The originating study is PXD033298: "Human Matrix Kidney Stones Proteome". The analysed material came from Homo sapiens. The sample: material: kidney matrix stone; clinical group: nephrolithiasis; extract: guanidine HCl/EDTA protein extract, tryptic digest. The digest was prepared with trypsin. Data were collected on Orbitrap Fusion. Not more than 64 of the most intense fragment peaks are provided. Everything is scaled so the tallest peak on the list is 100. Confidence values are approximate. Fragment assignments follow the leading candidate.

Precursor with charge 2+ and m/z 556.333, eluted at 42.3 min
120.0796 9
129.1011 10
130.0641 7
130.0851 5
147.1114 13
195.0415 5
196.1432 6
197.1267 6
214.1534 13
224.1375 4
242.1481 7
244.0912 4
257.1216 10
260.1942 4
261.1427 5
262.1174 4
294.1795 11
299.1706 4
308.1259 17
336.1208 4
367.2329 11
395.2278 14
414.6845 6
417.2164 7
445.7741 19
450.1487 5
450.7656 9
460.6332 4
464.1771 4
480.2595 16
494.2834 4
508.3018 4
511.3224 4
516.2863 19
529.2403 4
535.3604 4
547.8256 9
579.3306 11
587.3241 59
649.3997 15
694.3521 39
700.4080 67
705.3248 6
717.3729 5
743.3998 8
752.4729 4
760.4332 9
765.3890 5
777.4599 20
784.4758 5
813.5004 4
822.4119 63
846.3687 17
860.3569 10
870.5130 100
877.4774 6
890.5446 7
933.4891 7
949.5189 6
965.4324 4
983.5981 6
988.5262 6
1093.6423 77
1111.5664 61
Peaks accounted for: 214.1534 -> a2, 224.1375 -> b2-H2O, 242.1481 -> b2, 299.1706 -> b3, 395.2278 -> b4-NH3, 417.2164 -> y3, 516.2863 -> y4, 587.3241 -> y5, 700.4080 -> y6, 870.5130 -> y8, 983.5981 -> y9
Peptide: QLGLLAVNQR (prob. 99%)
PTMs: none
Molecular formula: C48H86N16O14
Calculated monoisotopic mass: 1110.6509 Da
Share of listed intensity explained: 33%
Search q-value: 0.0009
Protein match: Myeloperoxidase (MPO, P05164)
Residues: 359-368
Taxon: Homo sapiens
Cleavage: one end was not made by the enzyme